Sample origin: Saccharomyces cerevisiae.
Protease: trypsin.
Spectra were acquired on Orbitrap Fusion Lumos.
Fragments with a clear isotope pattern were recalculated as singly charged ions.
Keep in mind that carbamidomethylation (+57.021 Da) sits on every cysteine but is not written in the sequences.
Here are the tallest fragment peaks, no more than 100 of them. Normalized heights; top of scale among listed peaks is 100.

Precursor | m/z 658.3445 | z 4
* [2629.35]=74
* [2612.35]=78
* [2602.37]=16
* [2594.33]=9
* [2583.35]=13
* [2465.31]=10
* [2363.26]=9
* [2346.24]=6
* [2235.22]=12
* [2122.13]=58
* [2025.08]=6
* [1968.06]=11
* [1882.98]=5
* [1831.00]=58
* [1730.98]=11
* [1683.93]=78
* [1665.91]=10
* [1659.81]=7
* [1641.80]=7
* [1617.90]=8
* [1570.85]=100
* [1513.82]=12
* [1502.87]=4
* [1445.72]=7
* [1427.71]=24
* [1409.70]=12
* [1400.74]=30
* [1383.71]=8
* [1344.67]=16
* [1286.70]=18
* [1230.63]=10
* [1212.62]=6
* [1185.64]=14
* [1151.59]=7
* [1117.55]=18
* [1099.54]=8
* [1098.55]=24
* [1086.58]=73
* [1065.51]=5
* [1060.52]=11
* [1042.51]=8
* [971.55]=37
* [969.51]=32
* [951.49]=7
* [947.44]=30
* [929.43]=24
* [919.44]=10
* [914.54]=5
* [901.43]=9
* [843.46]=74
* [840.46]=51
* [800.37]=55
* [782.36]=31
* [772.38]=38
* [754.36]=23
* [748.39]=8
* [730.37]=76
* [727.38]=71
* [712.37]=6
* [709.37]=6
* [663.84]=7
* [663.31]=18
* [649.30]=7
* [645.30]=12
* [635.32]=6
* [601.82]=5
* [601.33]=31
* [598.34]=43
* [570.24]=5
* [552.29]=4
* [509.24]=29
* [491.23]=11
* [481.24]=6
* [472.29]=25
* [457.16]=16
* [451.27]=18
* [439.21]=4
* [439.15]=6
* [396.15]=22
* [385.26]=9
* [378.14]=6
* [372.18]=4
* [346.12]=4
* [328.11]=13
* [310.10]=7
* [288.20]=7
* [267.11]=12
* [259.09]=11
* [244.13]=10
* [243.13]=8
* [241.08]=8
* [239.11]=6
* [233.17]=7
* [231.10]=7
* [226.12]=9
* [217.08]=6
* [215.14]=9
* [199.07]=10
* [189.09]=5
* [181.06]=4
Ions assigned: y2 = 288.20, y3 = 385.26, y4 = 472.29, y5 = 601.33, y6 = 730.37, y7 = 843.46, y8 = 971.55, y9 = 1086.58, y10 = 1185.64, y11 = 1286.70, y12 = 1400.74, y13 = 1513.82, y14 = 1570.85, y15 = 1683.93, y16 = 1831.00, y17 = 1968.06, y18 = 2025.08, y19 = 2122.13, y20 = 2235.22, y22 = 2465.31, b2 = 267.11, b3 = 396.15, b4 = 509.24, b6 = 663.31, b7 = 800.37, b8 = 947.44, b9 = 1060.52, b10 = 1117.55, b11 = 1230.63, b12 = 1344.67, b13 = 1445.72, b15 = 1659.81, y6-H2O = 712.37, y12-NH3 = 1383.71, y15-H2O = 1665.91, y21-H2O = 2346.24, b3-H2O = 378.14, b4-H2O = 491.23, b6-H2O = 645.30, b7-H2O = 782.36, b8-H2O = 929.43, b9-H2O = 1042.51, b10-H2O = 1099.54, b11-H2O = 1212.62, b12-H2O 2+ = 663.84, b13-H2O = 1427.71, b15-H2O = 1641.80, b17-H2O = 1882.98, a2 = 239.11, a4 = 481.24, a6 = 635.32, a7 = 772.38, a8 = 919.44, int ES-CO = 189.09, int ES-H2O = 199.07, int EL-CO = 215.14, int ES = 217.08, int TE = 231.10, int EE-H2O = 241.08, int EL = 243.13, int DK = 244.13, int EE = 259.09, int EES-H2O = 328.11, int EES = 346.12, int LEE = 372.18, int PGHF = 439.21, int PGHFI = 552.29
Candidates, best first:
1. (fo)-HTELPGHFIGLNTVDKLEESPLR	0.70
2. HT(fo)ELPGHFIGLNTVDKLEESPLR	0.10
3. none of these	0.20
The peaks do not settle the modification site.
Neutral mass: 2629.349 Da